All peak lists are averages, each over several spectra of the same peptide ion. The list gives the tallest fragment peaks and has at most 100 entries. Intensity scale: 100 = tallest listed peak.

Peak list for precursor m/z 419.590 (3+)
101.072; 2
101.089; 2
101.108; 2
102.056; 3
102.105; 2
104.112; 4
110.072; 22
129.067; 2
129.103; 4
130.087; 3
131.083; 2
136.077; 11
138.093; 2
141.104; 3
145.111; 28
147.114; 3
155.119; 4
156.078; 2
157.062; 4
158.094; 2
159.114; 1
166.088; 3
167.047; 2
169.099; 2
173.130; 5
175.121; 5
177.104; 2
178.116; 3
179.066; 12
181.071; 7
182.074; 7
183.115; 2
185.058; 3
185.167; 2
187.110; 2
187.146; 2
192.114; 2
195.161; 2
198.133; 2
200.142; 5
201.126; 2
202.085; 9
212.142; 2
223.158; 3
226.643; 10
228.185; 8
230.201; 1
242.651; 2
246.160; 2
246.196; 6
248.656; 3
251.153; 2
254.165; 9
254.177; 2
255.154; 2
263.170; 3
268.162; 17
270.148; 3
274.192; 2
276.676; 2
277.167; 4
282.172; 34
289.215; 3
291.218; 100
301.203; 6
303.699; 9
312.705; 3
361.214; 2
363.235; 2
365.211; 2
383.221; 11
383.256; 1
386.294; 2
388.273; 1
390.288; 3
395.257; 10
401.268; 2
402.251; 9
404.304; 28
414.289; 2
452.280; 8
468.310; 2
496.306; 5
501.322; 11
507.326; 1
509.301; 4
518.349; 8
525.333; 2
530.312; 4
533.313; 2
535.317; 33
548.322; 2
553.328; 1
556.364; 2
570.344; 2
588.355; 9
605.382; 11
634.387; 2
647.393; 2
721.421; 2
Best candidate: [iTRAQ4plex]-HIGTVSNLK[iTRAQ4plex]
Probability correct: 99%
Elemental formula: C50[13C]6H97N15[15N]2O15
Theoretical neutral mass: 1255.7492 Da
Identified fragments: 110.07 = Imm-H | 145.11 = whole tag | 159.11 = int(VS-CO) | 169.10 = int(VS-H2O) | 173.13 = int(TV-CO) | 183.12 = int(TV-H2O) | 187.11 = int(VS) | 198.13 = b2 2+ | 201.13 = int(TV) | 202.09 = int(SN) | 226.64 = b3 2+ | 254.18 = a1 | 268.16 = b4-H2O 2+ | 274.19 = y1-NH3 | 277.17 = b4 2+ | 282.17 = b1 | 291.22 = y1 | 361.21 = b6-H2O 2+ | 386.29 = y2-H2O | 395.26 = b2 | 404.30 = y2 | 452.28 = b3 | 501.32 = y3-NH3 | 518.35 = y3 | 525.33 = a4 | 535.32 = b4-H2O | 553.33 = b4 | 588.36 = y4-NH3 | 605.38 = y4 | 634.39 = b5-H2O | 721.42 = b6-H2O

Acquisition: Organism: Plasmodium falciparum. Precursors were fragmented using HCD.